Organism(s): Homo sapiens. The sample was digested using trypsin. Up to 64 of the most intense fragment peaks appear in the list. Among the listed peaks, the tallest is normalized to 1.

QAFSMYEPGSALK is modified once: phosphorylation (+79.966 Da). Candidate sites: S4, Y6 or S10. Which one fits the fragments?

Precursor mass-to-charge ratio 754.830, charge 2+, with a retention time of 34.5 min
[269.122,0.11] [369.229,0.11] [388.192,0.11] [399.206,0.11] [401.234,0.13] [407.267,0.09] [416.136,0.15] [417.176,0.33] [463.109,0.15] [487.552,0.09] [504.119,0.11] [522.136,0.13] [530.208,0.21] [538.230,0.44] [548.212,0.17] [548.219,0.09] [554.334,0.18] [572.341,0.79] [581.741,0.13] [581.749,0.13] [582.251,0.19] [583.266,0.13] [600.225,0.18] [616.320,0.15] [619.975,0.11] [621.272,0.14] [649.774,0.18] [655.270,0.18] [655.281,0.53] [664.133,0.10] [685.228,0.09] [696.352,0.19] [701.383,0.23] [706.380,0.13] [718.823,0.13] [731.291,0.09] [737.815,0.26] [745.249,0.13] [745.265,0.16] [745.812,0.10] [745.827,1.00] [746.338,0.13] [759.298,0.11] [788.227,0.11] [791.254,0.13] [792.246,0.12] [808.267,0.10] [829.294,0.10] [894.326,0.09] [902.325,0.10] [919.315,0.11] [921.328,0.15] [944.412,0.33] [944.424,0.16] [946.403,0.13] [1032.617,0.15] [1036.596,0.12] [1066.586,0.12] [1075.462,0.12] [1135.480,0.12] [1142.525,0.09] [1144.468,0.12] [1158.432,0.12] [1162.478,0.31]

The site turns out to be Y6: QAFSMY[Phospho]EPGSALK. Y6, not S4, is consistent with y9++ at 538.230, y8 at 944.412 and y9 at 1075.462. The site that agrees with y6 at 572.341, y7 at 701.383 and b6 at 808.267 is Y6 and not S10.

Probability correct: 0.99
What each peak is: 417.176 b4-NH3; 504.119 internal MY[Phospho]E; 538.230 y9++; 548.219 b5-NH3; 554.334 y6-H2O; 572.341 y6; 581.749 y10++; 655.281 y11++; 701.383 y7; 745.827 parent-H2O++; 791.254 b6-NH3; 808.267 b6; 919.315 b7-H2O; 944.412 y8; 1075.462 y9; 1144.468 y10-H2O; 1162.478 y10